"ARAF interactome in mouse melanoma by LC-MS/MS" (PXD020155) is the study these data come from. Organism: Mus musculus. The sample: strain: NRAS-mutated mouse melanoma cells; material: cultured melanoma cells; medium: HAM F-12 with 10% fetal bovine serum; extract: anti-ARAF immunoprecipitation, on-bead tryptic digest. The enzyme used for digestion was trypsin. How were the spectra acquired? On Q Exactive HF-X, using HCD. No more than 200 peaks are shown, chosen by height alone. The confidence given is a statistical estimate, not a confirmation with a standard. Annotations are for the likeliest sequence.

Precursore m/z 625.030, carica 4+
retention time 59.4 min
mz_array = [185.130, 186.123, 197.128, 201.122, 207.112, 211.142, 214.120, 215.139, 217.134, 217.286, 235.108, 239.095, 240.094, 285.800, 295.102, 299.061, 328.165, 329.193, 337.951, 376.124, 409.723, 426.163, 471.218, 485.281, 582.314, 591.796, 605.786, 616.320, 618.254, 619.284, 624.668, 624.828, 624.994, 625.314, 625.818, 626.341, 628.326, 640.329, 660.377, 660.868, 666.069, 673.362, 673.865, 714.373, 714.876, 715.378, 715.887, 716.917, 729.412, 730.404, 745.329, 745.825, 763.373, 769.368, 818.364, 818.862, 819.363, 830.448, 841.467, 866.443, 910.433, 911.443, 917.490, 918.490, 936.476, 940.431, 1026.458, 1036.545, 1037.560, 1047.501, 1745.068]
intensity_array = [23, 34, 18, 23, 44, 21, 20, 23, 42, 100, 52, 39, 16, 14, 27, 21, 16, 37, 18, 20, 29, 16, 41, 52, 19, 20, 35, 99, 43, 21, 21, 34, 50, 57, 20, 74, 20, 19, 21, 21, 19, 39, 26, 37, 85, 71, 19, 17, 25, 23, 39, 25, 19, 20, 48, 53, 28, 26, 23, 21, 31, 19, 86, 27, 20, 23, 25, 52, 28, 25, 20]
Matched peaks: 818.86 y12 2+ M+1, 818.36 y12 2+, 618.25 b5, 471.22 b4, 605.79 y9 2+, 819.36 y12 2+ M+2, 1047.50 y8, 940.43 y14 2+, 215.14 a2, 763.37 y6
Assignment: LENNM(ox)PFFYDYHFNENKMK
Chance of being right: 90%
Close rivals: none found
Mods: oxidation on M5; Formula: C114H157N27O33S2; Intensity explained: 14%; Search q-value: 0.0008; Protein match: HECT domain E3 ubiquitin protein ligase 4 (Hectd4, E9Q2E4); Position in protein: 1403-1421; Observed mass: 2496.091 Da; Order not fixed by the main ion series: L1-N4, P6-F7, F8-D10, H12-F13, N14-K19
Likely interfering peptide: AYVSTLMGVPGR, 2+, precursor 625.83. Ions: 235.11 b2, 329.19 y3, 485.28 y5, 616.32 y6, 830.45 y8, 917.49 y9